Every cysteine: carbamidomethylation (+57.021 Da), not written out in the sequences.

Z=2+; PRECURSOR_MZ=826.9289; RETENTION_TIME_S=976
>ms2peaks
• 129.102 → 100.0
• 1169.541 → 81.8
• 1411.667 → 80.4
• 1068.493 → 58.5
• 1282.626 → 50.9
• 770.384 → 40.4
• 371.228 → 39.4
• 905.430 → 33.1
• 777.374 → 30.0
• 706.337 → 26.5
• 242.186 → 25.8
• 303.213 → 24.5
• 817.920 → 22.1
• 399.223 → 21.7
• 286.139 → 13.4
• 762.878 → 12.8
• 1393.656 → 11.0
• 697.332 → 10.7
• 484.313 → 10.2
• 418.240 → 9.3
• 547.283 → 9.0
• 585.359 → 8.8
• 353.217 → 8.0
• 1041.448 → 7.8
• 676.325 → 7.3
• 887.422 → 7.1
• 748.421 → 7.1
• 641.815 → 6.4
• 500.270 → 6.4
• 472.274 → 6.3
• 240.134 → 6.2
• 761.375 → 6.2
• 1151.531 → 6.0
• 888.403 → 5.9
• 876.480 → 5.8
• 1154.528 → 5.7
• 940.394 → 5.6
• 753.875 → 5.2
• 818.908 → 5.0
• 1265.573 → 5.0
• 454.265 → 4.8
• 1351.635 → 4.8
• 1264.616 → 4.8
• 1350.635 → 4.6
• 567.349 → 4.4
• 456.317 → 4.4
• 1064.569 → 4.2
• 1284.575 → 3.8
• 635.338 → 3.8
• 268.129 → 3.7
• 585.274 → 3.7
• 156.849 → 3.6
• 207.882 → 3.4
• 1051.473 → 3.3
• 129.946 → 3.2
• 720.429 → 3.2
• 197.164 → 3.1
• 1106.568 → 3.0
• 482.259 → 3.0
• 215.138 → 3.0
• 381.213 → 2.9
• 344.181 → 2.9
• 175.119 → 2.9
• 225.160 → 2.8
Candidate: IKELTYQTEEDRK (99%)
Monoisotopic mass: 1651.8417 Da | Precursor mass error: +0.9 ppm | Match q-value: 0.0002 | Source protein: Myosin-7 (MYH7, P12883) | Position in protein: 1847-1859 | Species: Homo sapiens | Residues whose order the peaks leave open: none
Fragment assignments:
y_2	303.213
y_3	418.240
y_4	547.283
y_5	676.325
y_6	777.374
y_7	905.430
y_8	1068.493
y_9	1169.541
y_9²⁺	585.274
y_10	1282.626
y_10²⁺	641.815
y_11	1411.667
y_11²⁺	706.337
y_12²⁺	770.384
b_2	242.186
b_3	371.228
b_4	484.313
b_5	585.359
b_6	748.421
b_7	876.480
b_9	1106.568
b_11	1350.635
b_12²⁺	753.875
y_1-H2O	129.102
y_7-H2O	887.422
y_7-NH3	888.403
y_8-NH3	1051.473
y_9-H2O	1151.531
y_10-H2O	1264.616
y_11-H2O	1393.656
y_11-H2O²⁺	697.332
y_12-H2O²⁺	761.375
b_2-NH3	225.160
b_3-H2O	353.217
b_5-H2O	567.349
a_4	456.317
a_6	720.429
precursor-H2O²⁺	817.920
internal LT	215.138
internal ELT	344.181
internal KELT	472.274
b_11 M+1	1351.635

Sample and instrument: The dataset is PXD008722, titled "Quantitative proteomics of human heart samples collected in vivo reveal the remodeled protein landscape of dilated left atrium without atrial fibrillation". Sample organism: Homo sapiens. The sample: material: right atrium biopsy; clinical group: mitral valve regurgitation; fraction: 1. The protein sample was treated with trypsin for digestion. Recorded with HCD fragmentation (instrument: Q Exactive).